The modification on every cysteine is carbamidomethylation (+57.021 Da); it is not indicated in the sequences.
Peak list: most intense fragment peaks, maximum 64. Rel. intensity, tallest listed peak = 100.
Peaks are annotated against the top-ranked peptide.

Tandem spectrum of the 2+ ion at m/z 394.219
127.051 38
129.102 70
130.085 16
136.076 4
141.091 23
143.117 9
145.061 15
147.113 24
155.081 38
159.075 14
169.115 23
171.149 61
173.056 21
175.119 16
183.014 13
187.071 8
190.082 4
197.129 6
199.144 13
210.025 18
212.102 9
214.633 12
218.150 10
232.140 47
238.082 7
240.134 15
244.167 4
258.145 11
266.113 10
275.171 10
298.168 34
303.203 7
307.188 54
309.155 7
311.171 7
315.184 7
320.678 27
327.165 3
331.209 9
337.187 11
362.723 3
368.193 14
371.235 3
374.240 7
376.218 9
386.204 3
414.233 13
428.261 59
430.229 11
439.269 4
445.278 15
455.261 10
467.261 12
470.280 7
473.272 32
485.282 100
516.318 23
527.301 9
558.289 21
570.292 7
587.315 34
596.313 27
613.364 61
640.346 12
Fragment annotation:
  147.113 y1 +K
  218.150 y2 +A
  430.229 y4 +DP
  558.289 y5 +Q
  570.292 b5
  129.102 y1-H2O
  130.085 y1-NH3
Sequences that fit:
1) KTQDPAK	about even
Precursor neutral mass: 786.423 Da

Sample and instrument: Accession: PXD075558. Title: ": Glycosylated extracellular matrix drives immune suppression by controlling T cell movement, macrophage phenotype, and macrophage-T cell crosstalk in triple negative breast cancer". Biological source: Homo sapiens. The protease here was trypsin. The instrument used was Q Exactive.